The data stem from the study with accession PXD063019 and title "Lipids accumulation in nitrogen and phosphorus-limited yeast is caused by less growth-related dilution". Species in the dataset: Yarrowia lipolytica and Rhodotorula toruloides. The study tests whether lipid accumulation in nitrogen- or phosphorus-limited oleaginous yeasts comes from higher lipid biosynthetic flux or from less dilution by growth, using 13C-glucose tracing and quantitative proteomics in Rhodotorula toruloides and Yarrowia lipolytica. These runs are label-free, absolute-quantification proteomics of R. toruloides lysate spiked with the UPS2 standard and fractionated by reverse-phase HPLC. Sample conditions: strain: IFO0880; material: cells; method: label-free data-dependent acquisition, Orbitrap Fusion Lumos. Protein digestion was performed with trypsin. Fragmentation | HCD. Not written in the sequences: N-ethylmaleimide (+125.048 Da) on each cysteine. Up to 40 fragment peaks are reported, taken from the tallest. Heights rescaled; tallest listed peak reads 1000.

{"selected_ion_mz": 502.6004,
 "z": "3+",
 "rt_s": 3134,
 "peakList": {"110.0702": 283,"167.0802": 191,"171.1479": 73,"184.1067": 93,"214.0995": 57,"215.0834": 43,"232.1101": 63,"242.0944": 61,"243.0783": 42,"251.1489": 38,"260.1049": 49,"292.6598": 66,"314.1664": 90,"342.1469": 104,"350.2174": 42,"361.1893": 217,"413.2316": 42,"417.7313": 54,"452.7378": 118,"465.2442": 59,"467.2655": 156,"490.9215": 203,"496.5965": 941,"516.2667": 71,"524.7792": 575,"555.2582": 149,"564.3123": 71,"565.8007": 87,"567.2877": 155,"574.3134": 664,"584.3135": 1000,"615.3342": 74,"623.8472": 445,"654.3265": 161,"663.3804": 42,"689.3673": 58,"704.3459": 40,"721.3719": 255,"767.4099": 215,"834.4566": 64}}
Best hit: QMVVDVLHPTRPN
Confidence: firm, 99%
Mass error: -1.8 ppm
Explained intensity: 87%
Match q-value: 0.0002
Termini: one end was not made by the enzyme
Ions assigned: 110.07 [immonium H], 232.11 [a2], 242.09 [b2-H2O], 243.08 [b2-NH3], 251.15 [int LH], 260.10 [b2], 292.66 [y5^2], 342.15 [b3-NH3], 350.22 [int VLH], 361.19 [y6^2], 417.73 [y7^2], 452.74 [b8-H2O^2], 465.24 [int DVLH], 467.27 [y8^2], 496.60 [p-H2O^3], 516.27 [y9-NH3^2], 524.78 [y9^2], 555.26 [b5-H2O], 565.80 [y10-NH3^2], 567.29 [y5-NH3], 574.31 [y10^2], 584.31 [y5], 615.33 [y11-NH3^2], 623.85 [y11^2], 654.33 [b6-H2O], 689.37 [y12^2], 704.35 [y6-NH3], 721.37 [y6], 767.41 [b7-H2O], 834.46 [y7]